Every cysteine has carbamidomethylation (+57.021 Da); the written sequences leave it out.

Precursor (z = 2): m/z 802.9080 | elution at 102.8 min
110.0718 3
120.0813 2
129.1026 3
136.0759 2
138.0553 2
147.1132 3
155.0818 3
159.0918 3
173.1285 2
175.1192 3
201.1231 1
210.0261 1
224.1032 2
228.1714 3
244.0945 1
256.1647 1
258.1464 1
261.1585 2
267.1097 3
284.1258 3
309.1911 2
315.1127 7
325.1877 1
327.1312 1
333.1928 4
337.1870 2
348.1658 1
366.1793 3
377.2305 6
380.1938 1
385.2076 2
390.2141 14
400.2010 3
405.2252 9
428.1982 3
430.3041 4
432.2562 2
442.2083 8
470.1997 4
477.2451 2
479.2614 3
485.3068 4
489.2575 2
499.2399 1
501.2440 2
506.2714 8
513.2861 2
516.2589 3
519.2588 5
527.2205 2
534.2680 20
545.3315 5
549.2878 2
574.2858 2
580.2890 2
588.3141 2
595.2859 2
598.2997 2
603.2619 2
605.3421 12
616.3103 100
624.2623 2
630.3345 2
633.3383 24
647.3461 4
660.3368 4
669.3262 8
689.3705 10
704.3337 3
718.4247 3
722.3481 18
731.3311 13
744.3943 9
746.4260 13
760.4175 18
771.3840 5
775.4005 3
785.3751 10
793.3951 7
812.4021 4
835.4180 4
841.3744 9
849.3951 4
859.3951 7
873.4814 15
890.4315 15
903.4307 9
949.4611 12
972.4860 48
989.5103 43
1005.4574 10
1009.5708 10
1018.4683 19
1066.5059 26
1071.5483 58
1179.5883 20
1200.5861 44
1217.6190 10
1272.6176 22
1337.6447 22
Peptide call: GPLHEVLQDPEGWK
Estimated confidence: 99%
Close rivals: nothing close
Calculated monoisotopic mass: 1603.7995 Da
Error: +1.2 ppm
Share of listed intensity explained: 61%
Protein: p97 protein (BN1205_055600, B9QIN9)
Residues: 604-617
Protein's organism: Toxoplasma gondii
Residues the ladder does not order: G1-P2
Ions assigned:
616.31: y5
1071.55: y9
972.49: y8
1200.59: y10
989.51: b9
633.34: b6
1337.64: y11
1272.62: b12
534.27: b5
390.21: y3
731.33: y6
746.43: b7
605.34: a6
405.23: b4
841.37: y7-H2O
669.33: y11++
506.27: a5
859.40: y7
377.23: a4
519.26: y4
333.19: y2
718.42: a7
159.09: imm. W
129.10: y1-H2O
110.07: imm. H
155.08: b2
366.18: int. HEV
267.11: int. HE
479.26: int. LHEV
147.11: y1
284.13: int. PEG
516.26: b5-H2O
598.30: y5-H2O
501.24: y4-H2O
477.25: int. PLHE
244.09: int. QD
380.19: int. LHE
348.17: int. HEV-H2O

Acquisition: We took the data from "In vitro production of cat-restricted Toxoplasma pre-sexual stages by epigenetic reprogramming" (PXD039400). The study's record names Homo sapiens and Toxoplasma gondii RH. Recorded for this sample: strain: RH AP2XII-1 mAID / AP2XI-2 mAID; material: infected human foreskin fibroblast cells; genotype: AP2XII-1 and AP2XI-2 conditional double knockdown (auxin-inducible degron); treatment: indole-3-acetic acid (AP2 depletion); time: 48 h; medium: DMEM with 10% fetal bovine serum. Proteolysis: trypsin. The data come from Q Exactive HF.